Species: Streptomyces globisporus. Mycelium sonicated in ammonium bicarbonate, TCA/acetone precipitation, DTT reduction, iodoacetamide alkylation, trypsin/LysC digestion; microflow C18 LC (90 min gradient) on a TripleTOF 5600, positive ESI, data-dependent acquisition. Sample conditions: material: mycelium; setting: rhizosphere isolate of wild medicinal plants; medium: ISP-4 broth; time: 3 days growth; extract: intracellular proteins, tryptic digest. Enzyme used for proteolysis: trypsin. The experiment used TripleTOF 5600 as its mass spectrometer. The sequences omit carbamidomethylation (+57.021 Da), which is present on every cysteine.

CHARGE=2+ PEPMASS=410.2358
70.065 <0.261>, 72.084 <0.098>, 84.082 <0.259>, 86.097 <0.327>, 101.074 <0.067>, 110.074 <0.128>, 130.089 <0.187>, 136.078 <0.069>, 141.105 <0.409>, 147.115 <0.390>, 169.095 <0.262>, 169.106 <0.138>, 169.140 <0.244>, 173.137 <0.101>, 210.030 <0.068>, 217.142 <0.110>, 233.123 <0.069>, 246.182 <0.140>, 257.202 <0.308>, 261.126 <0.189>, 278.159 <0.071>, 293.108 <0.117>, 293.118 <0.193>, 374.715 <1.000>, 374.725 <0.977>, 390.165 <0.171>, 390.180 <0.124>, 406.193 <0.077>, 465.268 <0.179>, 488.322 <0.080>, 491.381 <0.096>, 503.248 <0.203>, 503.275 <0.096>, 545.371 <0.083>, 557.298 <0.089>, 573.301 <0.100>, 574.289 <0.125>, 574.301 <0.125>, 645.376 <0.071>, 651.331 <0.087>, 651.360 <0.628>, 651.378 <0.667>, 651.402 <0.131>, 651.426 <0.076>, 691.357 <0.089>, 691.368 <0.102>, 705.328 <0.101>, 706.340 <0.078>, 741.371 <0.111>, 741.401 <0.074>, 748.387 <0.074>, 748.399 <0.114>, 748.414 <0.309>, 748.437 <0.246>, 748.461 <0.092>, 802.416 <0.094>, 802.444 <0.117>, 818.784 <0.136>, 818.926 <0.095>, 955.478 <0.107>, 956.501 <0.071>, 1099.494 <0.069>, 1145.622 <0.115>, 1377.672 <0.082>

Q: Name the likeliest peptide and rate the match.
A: APYELVK
Posterior probability: 90%

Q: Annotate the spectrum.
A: 70.065 immonium P; 84.082 immonium K-NH3; 86.097 immonium L/I; 136.078 immonium Y; 141.105 a2; 147.115 y1; 169.095 b2; 246.182 y2; 374.715 y6^2+; 390.165 int(PYE); 503.248 int(PYEL); 574.289 b5; 651.378 y5; 748.414 y6

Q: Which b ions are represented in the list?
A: b2 and b5.

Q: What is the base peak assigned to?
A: Peak m/z 374.715 -> y6^2+: the last 6 residues (PYELVK), charge 2+.

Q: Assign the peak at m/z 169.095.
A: Ion b2 is the peak at m/z 169.095: the first 2 residues (AP), charge 1+.